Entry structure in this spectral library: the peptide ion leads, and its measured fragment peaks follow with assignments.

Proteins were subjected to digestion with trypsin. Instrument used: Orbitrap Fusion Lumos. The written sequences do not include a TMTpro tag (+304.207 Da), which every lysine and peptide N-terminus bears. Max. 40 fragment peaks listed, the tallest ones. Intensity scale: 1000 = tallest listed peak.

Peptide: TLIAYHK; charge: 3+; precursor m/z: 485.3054
<peaks>
110.071 -- 443 (Imm-H)
136.076 -- 401 (Imm-Y)
226.818 -- 134
230.170 -- 76
273.135 -- 34 (int. YH-CO)
285.688 -- 58
294.192 -- 40
294.693 -- 703 (y2 2+)
301.129 -- 77 (int. YH)
305.214 -- 163 (tag ion)
376.224 -- 139 (y3 2+)
388.288 -- 150
406.262 -- 354 (b1)
411.744 -- 55 (y4 2+)
433.260 -- 74
450.317 -- 62
451.320 -- 962 (y1)
491.351 -- 86 (a2)
501.336 -- 80 (b2-H2O)
511.304 -- 53
518.343 -- 52
519.346 -- 1000 (b2)
575.350 -- 41
588.379 -- 612 (y2)
604.433 -- 96 (a3)
631.427 -- 44
632.430 -- 778 (b3)
646.888 -- 52
648.893 -- 75
649.896 -- 131
675.471 -- 48 (a4)
702.467 -- 36
703.467 -- 935 (b4)
751.442 -- 195 (y3)
822.479 -- 152 (y4)
838.534 -- 113 (a5)
866.530 -- 281 (b5)
1139.653 -- 46
1143.667 -- 75
1145.663 -- 34
</peaks>
Conf.: 99%

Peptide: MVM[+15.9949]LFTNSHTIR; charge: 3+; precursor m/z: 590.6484
<peaks>
120.081 -- 591 (Imm-F)
225.043 -- 215
226.822 -- 1000
230.170 -- 214
239.095 -- 264
288.202 -- 285 (y2)
305.214 -- 317 (tag ion)
323.225 -- 650
341.683 -- 330
348.259 -- 96
352.729 -- 148
376.250 -- 116
388.289 -- 182
389.251 -- 102 (y3)
418.297 -- 195
424.754 -- 124
436.254 -- 467 (b1)
451.320 -- 593
479.289 -- 106
489.334 -- 169
522.355 -- 187
526.307 -- 167 (y4)
535.322 -- 911 (b2)
538.352 -- 162
577.360 -- 119
595.375 -- 107
613.339 -- 281 (y5)
618.362 -- 333 (b3-CH4SO)
620.369 -- 229
682.359 -- 454 (b3)
718.430 -- 116
727.381 -- 328 (y6)
731.436 -- 167
767.448 -- 127 (a4)
795.443 -- 194 (b4)
808.496 -- 105
828.431 -- 528 (y7)
975.499 -- 179 (y8)
976.503 -- 266
1089.585 -- 99
</peaks>
Conf.: 99%